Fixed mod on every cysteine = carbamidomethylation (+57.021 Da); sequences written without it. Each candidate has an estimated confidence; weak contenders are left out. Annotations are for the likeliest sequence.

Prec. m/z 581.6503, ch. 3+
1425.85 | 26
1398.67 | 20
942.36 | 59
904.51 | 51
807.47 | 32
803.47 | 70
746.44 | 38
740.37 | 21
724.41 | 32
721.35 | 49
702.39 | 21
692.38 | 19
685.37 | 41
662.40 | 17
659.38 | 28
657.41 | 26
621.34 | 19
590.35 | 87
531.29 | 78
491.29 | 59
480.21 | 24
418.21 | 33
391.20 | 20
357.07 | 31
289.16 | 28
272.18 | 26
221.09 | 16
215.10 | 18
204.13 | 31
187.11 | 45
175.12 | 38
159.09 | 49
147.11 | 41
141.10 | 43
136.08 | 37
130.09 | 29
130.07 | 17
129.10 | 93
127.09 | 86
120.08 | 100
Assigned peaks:
147.11: y1
204.13: y2
491.29: y5
590.35: y6
746.44: y8
803.47: y9
904.51: y10
480.21: b4
740.37: b6
129.10: y1-18
130.09: y1-17
187.11: y2-17
391.20: internal NYI
120.08: F immonium
136.08: Y immonium
Shortlist:
1) TTNYIFVTGGVVSSLGK, 0.99
Elemental formula: C79H127N19O25
Error: +2.3 ppm
Explained intensity: 47%
Cleavages seen: 9 of 16
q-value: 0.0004
Observed mass: 1741.929 Da
Residues the ladder does not order: T1-Y4, I5-F6, G10-V11, S13-L15

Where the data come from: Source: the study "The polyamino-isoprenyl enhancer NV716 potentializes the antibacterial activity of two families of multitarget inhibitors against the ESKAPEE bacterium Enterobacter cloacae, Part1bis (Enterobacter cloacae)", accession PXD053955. Sample species: Enterobacter cloacae. The sample: strain: ATCC 23355; material: cell lysate; extract: streptavidin enrichment of click-labelled proteins. Enzymatic digestion was performed using trypsin. Instrument for these spectra: Q Exactive Plus. Note that fragments of known charge are reported as if singly charged.